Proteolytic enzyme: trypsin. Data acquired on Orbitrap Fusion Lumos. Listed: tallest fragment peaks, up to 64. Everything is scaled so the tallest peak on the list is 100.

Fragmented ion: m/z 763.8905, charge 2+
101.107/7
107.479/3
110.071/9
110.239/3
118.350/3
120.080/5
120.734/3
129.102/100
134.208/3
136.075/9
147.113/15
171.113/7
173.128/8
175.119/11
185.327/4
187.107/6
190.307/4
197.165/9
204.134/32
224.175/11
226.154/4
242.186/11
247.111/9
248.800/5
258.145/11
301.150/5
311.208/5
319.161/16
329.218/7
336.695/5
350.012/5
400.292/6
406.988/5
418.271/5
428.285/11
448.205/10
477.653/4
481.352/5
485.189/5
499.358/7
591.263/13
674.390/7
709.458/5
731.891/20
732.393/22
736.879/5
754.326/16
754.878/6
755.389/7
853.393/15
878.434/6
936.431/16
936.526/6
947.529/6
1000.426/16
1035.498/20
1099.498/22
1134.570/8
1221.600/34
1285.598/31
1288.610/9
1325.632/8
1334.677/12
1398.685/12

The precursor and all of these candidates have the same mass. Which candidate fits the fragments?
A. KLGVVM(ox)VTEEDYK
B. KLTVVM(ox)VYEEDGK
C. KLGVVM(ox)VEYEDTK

Option B, KLTVVM(ox)VYEEDGK. Matched fragment ions of the b and y series: 4 for A, 7 for B and 4 for C.

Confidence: confident
Peak annotations:
y1: 147.113
y2: 204.134
y3: 319.161
y4: 448.205
y11: 1285.598
y12: 1398.685
b2: 242.186
y1-H2O: 129.102
y2-NH3: 187.107
y3-H2O: 301.150
y11-CH4SO: 1221.600
y12-CH4SO: 1334.677
b2-H2O: 224.175
a1: 101.107
precursor-CH4SO++: 731.891
precursor-H2O++: 754.878
immonium Y: 136.075
precursor-CH4SO++ isotope: 732.393